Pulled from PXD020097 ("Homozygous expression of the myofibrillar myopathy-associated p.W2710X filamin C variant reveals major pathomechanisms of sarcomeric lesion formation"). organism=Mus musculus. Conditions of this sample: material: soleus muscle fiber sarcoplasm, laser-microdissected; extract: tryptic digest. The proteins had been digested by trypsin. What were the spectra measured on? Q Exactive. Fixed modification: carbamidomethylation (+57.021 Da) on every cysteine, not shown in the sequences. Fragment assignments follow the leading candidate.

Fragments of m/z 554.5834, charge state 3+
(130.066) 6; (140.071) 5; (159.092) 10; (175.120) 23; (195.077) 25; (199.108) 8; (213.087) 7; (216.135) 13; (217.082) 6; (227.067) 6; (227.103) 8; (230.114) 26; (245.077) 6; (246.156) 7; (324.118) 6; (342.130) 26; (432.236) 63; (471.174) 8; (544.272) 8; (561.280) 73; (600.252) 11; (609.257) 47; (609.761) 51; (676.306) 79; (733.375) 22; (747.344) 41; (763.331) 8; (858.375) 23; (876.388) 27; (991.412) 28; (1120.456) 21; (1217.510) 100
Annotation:
  175.120 y1+
  246.156 y2+
  432.236 y3+
  561.280 y4+
  676.306 y5+
  747.344 y6+
  876.388 y7+
  991.412 y8+
  1120.456 y9+
  1217.510 y10+
  609.257 y10++
  230.114 b2+
  858.375 y7-H2O+
  600.252 y10-H2O++
  213.087 b2-NH3+
  199.108 internal PE-CO
  216.135 internal SK
  217.082 internal ED-CO
  227.067 internal ED-H2O
  227.103 internal PE
  245.077 internal ED
  324.118 internal PED-H2O
  342.130 internal PED
  471.174 internal PEDE
  159.092 W immonium
  609.761 y10++ 13C
Candidate: TQSKPEDEADEWAR (very high)
Precursor error: -2.7 ppm; Matched intensity: 91%; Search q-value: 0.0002